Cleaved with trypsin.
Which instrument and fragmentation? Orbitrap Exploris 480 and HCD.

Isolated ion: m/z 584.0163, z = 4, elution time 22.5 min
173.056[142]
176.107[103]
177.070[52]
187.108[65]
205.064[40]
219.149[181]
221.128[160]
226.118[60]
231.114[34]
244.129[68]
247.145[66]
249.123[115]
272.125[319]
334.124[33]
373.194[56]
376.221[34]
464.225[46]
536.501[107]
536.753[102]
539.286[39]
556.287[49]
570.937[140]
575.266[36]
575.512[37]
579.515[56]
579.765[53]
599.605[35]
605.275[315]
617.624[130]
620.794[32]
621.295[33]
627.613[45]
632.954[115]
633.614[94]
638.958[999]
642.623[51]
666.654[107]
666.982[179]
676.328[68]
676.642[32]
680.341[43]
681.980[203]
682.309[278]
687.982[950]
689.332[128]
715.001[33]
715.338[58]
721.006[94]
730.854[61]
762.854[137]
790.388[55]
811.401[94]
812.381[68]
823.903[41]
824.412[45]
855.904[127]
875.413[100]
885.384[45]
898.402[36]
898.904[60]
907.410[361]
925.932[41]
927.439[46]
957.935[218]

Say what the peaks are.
{"376.221": "y3 +TQK", "539.286": "y4 +Y", "226.118": "y5+++ +H", "790.388": "y6 +N", "927.439": "y7 +H", "464.225": "y7++", "556.287": "y9++ +AL", "689.332": "y11++ +HE", "762.854": "y12++ +M(ox)", "812.381": "y13++ +V", "855.904": "y14++ +S", "570.937": "y14+++", "907.410": "y15++ +C", "605.275": "y15+++", "957.935": "y16++ +T", "638.958": "y16+++", "687.982": "y17+++ +F", "721.006": "y18+++ +V", "173.056": "b2 +GD", "272.125": "b3 +V", "730.854": "y12-CH4SO++", "823.903": "y14-CH4SO++", "875.413": "y15-CH4SO++", "898.402": "y15-H2O++", "898.904": "y15-NH3++", "925.932": "y16-CH4SO++", "244.129": "a3", "579.515": "parent-H2O++++", "579.765": "parent-NH3++++", "177.070": "internal TC-CO", "187.108": "internal SV", "205.064": "internal TC", "219.149": "internal VF-CO", "221.128": "internal FT-CO", "231.114": "internal FT-H2O", "247.145": "internal VF", "249.123": "internal FT"}

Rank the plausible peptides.
GDVFTCSVM(ox)HEALHNHYTQK
Probability correct: 98%